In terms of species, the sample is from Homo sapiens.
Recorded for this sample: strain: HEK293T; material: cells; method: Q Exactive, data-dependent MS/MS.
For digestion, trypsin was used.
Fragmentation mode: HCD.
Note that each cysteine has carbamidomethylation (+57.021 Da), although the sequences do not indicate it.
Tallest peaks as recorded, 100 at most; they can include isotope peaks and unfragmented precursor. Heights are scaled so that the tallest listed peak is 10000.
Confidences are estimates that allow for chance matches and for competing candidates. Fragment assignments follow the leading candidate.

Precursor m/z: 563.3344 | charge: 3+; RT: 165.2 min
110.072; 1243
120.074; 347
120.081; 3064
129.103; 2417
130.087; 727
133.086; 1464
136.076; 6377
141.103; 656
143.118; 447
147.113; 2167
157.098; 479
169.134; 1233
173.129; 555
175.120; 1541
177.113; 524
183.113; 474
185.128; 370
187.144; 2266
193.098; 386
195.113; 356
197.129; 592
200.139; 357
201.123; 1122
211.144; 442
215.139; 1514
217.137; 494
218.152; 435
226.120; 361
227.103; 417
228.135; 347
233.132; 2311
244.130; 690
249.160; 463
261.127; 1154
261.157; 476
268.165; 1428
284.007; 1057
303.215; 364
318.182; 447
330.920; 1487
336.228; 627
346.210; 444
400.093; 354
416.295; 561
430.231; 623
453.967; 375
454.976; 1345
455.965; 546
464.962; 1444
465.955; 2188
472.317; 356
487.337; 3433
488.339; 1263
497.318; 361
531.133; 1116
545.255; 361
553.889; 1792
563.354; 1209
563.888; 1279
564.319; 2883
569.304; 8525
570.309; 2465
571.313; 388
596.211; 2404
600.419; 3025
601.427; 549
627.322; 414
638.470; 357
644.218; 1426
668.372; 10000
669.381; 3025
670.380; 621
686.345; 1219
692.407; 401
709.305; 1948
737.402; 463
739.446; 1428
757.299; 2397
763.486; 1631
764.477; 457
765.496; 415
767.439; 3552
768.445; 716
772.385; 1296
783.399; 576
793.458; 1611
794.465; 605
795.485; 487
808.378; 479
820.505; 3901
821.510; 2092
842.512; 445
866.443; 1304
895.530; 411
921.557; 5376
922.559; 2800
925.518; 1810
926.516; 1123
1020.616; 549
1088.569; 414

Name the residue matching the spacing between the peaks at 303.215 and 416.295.
The residue matching the gap of 113.080 is leucine or isoleucine (L/I), residue mass 113.084.

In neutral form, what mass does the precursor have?
Subtract 1.00728 from the m/z and multiply the result by 3: 1686.981 Da.

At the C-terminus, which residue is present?
Lysine, symbol K.

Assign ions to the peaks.
y_1-H2O = 129.103, y_1-NH3 = 130.087, immonium Y = 136.076, y_1 = 147.113, VT-CO internal = 173.129, b_3-H2O(2+) = 175.120, VT-H2O internal = 183.113, LA internal = 185.128, y_3-NH3(2+) = 200.139, VT internal = 201.123, LP internal = 211.144, y_2 = 303.215, y_3 = 416.295, y_4 = 487.337, y_4 M+1 = 488.339, b_5 = 569.304, b_5 M+1 = 570.309, b_5 M+2 = 571.313, y_5 = 600.419, y_5 M+1 = 601.427, b_6 = 668.372, b_6 M+1 = 669.381, b_6 M+2 = 670.380, a_7 = 739.446, y_6 = 763.486, b_7 = 767.439, b_7 M+1 = 768.445, y_7 = 820.505, y_7 M+1 = 821.510, y_8 = 921.557, y_8 M+1 = 922.559, b_9 = 925.518, b_9 M+1 = 926.516, y_9 = 1020.616, b_10 = 1088.569

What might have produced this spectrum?
RLPSDVVTGYLALRK - 99%

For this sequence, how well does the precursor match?
Error +1.9 ppm vs. calculated m/z 563.3333.

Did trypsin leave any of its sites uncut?
2 left uncut: after R1 and R14.

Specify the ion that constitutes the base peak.
The ion at m/z 668.372 is b_6, corresponding to the first 6 residues (RLPSDV), charge 1+.